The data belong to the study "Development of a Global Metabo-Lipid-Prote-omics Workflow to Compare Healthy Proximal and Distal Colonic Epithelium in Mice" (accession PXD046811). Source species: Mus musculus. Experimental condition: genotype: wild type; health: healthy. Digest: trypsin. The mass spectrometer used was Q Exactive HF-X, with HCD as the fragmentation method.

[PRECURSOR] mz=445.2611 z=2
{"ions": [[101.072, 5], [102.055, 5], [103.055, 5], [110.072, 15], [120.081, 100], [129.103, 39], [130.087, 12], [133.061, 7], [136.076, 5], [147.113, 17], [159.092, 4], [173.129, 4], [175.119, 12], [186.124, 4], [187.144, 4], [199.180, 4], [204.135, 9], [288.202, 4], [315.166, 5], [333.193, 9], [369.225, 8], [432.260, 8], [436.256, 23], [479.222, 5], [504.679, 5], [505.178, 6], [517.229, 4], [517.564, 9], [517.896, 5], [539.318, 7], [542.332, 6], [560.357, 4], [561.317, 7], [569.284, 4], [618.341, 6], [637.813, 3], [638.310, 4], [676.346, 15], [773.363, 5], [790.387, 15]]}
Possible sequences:
* ESLKVWK, 99%
Mods: none
Mass error: +0.8 ppm
Share of listed intensity explained: 31%
Cleavages seen: 4 of 6
Species: Mus musculus
Order not shown by the fragments: E1-L3
Ions assigned: 147.113 [y1 +K], 333.193 [y2 +W], 432.260 [y3 +V], 560.357 [y4 +K], 129.103 [y1-H2O], 130.087 [y1-NH3], 539.318 [b5-H2O], 102.055 [a1], 436.256 [precursor-H2O²⁺], 159.092 [Imm-W]